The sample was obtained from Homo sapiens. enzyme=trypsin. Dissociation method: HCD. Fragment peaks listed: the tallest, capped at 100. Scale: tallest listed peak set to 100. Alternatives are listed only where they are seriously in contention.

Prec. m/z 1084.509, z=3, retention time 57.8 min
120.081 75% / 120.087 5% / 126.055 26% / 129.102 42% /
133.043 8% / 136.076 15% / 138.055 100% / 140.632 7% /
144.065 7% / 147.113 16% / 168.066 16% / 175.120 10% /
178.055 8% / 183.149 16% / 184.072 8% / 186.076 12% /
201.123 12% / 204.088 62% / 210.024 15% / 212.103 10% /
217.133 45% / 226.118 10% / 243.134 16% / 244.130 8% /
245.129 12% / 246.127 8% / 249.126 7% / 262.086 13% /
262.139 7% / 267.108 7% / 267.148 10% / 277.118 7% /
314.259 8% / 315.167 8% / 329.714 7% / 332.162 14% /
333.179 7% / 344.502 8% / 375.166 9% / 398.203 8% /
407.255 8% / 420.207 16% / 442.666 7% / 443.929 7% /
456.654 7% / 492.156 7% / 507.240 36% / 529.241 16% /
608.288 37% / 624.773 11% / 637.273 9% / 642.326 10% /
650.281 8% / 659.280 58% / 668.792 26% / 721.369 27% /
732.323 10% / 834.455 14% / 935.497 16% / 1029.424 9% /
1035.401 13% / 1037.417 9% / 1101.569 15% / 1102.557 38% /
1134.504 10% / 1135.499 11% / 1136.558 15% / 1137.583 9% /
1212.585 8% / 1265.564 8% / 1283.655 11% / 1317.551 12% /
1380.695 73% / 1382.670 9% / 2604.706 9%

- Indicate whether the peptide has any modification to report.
  Yes. Present: carbamidomethylation on C1.

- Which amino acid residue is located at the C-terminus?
  Lysine, i.e. K.

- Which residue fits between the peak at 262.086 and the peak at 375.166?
  A gap of 113.080 fits leucine or isoleucine (L/I), residue mass 113.084.

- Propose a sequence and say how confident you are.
  C(+57.02)TLYGHTDSVNSIEFFPFSNTLLTSSADK [0.99]

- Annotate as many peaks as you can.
  120.081 Imm-F; 129.102 y1-H2O; 133.043 a1; 136.076 Imm-Y; 147.113 y1; 201.123 int. SI; 217.133 int. FP-CO; 243.134 int. IE; 244.130 y2-H2O; 245.129 int. FP; 262.086 b2; 262.139 y2; 277.118 int. EF; 315.167 y3-H2O; 332.162 int. PFS; 333.179 y3; 375.166 b3; 420.207 y4; 507.240 y5; 608.288 y6; 624.773 b11²⁺; 642.326 y12²⁺; 659.280 b12-H2O²⁺; 721.369 y7; 732.323 b6; 834.455 y8; 935.497 y9; 1035.401 b9; 1134.504 b10; 1135.499 b10 iso1; 1136.558 y11; 1283.655 y12; 1317.551 b12-H2O; 1380.695 y13

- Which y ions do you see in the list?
  y1, y2, y3, y4, y5, y6, y7, y8, y9, y11, y12 and y13.